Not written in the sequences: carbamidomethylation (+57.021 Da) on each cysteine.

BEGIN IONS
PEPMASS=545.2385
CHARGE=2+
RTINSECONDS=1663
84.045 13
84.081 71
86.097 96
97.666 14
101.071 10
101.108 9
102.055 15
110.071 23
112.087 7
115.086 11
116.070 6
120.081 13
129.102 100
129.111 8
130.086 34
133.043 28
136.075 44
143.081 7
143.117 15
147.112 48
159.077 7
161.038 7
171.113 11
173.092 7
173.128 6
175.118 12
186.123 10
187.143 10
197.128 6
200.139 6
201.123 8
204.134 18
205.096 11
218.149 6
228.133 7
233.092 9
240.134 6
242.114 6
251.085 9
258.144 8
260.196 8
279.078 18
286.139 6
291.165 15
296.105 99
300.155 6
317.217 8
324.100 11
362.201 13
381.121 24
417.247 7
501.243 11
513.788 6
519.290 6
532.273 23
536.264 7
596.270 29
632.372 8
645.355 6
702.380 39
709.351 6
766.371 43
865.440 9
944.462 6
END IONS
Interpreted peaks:
147.112  y1 +K
204.134  y2 +G
291.165  y3 +S
362.201  y4 +A
596.270  y6 +SM[Oxidation]
709.351  y7 +I
766.371  y8 +G
324.100  b2 +CY
381.121  b3 +G
129.102  y1-H2O
130.086  y1-NH3
186.123  y2-H2O
532.273  y6-CH4SO
645.355  y7-CH4SO
702.380  y8-CH4SO
865.440  y9-CH4SO
133.043  a1
296.105  a2
143.117  int(GI-CO)
159.077  int(AS)
171.113  int(GI)
173.128  int(IS-CO)
201.123  int(IS)
240.134  int(GIS-H2O)
258.144  int(GIS)
84.081  Imm-K-NH3
86.097  Imm-L/I
101.108  Imm-K
136.075  Imm-Y
Best candidate: CYGISM[Oxidation]ASGK (prob. 99%)
Theoretical neutral mass: 1088.4631 Da; Explained intensity: 72%

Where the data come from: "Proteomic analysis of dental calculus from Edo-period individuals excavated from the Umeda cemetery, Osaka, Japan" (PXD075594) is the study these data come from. Sample details: organism: Homo sapiens; material: dental calculus (archaeological). Proteolytic enzyme: trypsin. Spectra from Q Exactive Plus, fragmentation method HCD.